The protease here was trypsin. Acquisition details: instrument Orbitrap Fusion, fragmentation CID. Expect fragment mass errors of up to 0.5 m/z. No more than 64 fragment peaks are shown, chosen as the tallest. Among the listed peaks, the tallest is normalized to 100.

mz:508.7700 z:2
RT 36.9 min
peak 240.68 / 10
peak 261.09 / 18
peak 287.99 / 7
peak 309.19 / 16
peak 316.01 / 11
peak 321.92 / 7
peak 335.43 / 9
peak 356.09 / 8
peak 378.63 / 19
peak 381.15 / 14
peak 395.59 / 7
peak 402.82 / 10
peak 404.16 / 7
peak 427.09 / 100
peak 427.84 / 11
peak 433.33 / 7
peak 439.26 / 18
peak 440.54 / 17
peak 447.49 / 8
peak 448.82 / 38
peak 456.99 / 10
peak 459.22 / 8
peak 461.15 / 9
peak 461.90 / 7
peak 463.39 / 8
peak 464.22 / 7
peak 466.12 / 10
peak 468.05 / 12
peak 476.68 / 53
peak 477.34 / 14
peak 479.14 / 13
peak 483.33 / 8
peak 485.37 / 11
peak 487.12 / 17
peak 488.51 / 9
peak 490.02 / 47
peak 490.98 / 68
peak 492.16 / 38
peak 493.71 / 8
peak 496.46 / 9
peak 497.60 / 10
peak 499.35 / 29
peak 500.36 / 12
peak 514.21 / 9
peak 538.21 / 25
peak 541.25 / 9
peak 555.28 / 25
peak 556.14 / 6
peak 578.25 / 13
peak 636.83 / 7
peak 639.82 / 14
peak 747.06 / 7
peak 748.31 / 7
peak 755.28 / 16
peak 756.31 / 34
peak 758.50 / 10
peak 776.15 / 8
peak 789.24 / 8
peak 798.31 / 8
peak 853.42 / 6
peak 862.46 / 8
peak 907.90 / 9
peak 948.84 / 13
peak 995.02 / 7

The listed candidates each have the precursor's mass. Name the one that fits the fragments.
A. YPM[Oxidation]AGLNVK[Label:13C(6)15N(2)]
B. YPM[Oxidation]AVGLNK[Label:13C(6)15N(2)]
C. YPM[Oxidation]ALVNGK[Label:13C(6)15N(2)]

Answer: B
b and y ions matched to peaks: 9 for A, 11 for B and 8 for C.

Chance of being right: 99%
Peak annotations: {"b2": 261.09, "y7(2+)": 378.63, "y8(2+)": 427.09, "y4": 439.26, "b4-H2O": 461.15, "b4": 479.14, "y5": 538.21, "b5": 578.25, "b7": 748.31, "y7": 756.31, "y8": 853.42, "b8": 862.46}